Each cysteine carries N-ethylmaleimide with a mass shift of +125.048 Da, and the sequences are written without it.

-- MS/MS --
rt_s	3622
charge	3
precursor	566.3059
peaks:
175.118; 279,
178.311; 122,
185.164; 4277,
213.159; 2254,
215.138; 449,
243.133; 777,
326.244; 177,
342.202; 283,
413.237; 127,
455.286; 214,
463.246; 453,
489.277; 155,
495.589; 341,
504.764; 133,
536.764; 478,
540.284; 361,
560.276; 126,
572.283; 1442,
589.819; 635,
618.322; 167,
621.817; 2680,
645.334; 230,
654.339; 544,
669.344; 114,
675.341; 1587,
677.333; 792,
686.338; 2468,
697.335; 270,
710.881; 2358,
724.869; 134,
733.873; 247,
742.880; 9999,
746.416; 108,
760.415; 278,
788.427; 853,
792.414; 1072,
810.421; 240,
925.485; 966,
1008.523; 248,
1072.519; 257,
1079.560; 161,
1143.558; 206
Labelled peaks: y(1) 175.118, a(2) 185.164, b(2) 213.159, int(LE-CO) 215.138, int(LE) 243.133, b(3) 326.244, int(VLE) 342.202, int(LEVA) 413.237, b(4) 455.286, y(8)++ 463.246, y(4) 489.277, y(13)+++ 495.589, y(9)-CH4SO++ 504.764, y(9)++ 536.764, y(10)-CH4SO++ 540.284, y(10)++ 572.283, y(11)-CH4SO++ 589.819, y(5) 618.322, y(11)++ 621.817, y(12)-CH4SO++ 654.339, y(6) 675.341, y(12)-H2O++ 677.333, y(12)++ 686.338, y(13)-CH4SO++ 710.881, y(13)-H2O++ 733.873, y(13)++ 742.880, y(14)-CH4SO++ 760.415, y(7) 788.427, y(14)++ 792.414, y(8) 925.485, y(9)-CH4SO 1008.523, y(9) 1072.519, y(10)-CH4SO 1079.560, y(10) 1143.558
Peptide candidates:
1. LVLEVAM(ox)HLGENTVR | 0.99
Molecular formula: C73H125N21O23S
Precursor error: -1.1 ppm
Intensity explained: 97%
Bonds covered: 12 of 14
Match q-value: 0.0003
Precursor neutral mass: 1695.896 Da
Stretches of unproven order: N12-V14

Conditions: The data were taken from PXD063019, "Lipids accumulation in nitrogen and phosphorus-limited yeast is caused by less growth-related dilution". The study's record names Yarrowia lipolytica and Rhodotorula toruloides. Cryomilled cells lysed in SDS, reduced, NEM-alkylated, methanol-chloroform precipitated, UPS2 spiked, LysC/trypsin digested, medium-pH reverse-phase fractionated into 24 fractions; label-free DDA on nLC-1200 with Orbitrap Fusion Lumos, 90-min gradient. The sample: strain: IFO0880; material: cells; method: label-free data-dependent acquisition, Orbitrap Fusion Lumos. Protease used: trypsin. Dissociation method: HCD.